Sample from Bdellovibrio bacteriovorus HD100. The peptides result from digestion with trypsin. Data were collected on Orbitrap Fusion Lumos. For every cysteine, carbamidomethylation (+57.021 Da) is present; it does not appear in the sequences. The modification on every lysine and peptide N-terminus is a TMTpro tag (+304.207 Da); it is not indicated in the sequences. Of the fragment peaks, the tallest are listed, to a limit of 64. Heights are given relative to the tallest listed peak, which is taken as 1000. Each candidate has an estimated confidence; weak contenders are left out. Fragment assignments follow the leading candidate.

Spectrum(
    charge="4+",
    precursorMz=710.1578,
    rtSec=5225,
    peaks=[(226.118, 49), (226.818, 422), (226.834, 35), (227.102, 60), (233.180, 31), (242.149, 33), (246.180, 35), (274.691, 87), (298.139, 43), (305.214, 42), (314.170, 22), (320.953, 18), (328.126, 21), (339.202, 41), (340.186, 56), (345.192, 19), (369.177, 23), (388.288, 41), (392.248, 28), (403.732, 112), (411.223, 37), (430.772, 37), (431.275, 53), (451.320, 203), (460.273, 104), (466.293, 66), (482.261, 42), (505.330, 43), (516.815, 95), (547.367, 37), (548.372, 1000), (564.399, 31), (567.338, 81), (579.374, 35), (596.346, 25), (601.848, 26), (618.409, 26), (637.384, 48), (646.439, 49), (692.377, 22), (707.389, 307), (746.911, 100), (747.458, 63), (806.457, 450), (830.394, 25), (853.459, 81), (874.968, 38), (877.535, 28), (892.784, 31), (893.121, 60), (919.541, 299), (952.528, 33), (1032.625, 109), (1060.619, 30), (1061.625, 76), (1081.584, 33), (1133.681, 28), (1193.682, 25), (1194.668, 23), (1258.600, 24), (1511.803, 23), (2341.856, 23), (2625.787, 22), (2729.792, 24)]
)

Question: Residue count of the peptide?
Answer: Peptide length = 21 residues.

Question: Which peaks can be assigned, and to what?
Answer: 451.320 y1 | 548.372 y2 | 274.691 y2^2 | 877.535 y5 | 392.248 b1 | 505.330 b2 | 707.389 b4 | 806.457 b5 | 919.541 b6 | 1032.625 b7 | 1133.681 b8 | 242.149 internal QI | 305.214 tag ion

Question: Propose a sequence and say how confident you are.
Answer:
- SISDVIITSSNAQQIVESIPK: 0.99

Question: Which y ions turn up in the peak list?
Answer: y1, y2 and y5.

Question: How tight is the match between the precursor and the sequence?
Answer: Calculated m/z 710.1583 implies an error of -0.8 ppm.